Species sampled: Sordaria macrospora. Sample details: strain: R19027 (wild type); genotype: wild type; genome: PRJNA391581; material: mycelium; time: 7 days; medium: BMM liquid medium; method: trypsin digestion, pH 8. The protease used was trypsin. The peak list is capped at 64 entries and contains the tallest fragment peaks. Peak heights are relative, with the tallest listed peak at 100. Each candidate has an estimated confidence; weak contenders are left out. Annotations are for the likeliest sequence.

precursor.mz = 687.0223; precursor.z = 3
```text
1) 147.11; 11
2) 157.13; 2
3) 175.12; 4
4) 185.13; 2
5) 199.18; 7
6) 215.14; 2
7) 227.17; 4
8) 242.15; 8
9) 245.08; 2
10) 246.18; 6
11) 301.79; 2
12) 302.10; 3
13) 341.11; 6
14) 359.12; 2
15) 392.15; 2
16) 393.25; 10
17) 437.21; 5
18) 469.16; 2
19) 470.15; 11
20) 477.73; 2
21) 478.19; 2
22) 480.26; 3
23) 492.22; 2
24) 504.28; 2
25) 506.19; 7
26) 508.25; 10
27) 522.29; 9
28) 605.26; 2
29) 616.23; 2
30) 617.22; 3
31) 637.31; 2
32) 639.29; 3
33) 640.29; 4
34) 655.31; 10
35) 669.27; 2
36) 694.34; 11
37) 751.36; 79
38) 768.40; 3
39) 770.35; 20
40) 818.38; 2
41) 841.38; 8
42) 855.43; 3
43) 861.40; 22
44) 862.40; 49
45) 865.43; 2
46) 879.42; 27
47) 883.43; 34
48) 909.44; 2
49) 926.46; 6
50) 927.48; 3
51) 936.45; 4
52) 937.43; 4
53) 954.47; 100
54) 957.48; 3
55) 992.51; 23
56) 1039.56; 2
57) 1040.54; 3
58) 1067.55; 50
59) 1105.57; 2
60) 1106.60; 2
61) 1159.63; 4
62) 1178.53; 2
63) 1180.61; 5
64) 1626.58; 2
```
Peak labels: y1 +K (147.11) | y2 +V (246.18) | y3 +F (393.25) | y4 +E (522.29) | y5 +D (637.31) | y6 +G (694.34) | y7 +G (751.36) | y8 +Q (879.42) | y9 +L (992.51) | y10 +L (1105.57) | b4 (437.21) | b5 +A (508.25) | b6 +F (655.31) | b7 +D (770.35) | b8 +L (883.43) | b9 +A (954.47) | b9^2 (477.73) | b10 +L (1067.55) | y4-H2O (504.28) | y8-H2O (861.40) | y8-NH3 (862.40) | b8-H2O (865.43) | b9-H2O (936.45) | a8 (855.43) | internal LA-CO (157.13) | internal LA (185.13) | internal LL-CO (199.18) | internal LL (227.17) | internal LQ (242.15) | internal DE (245.08) | internal GDE (302.10) | internal GGDE (359.12) | internal DEF (392.15)
Peptide matches:
1. GELHAFDLALLQGGDEFVK | 0.99
Modified residues: none; Calculated mass: 2058.0422 Da; Precursor error: +1.4 ppm; Matched intensity: 83%; Bond coverage: 15 of 18; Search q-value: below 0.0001; Protein: Protein CSN12 homolog (SMACR_04643, A0A8S8ZI29); Location: 331-349; Order taken from the database: G1-H4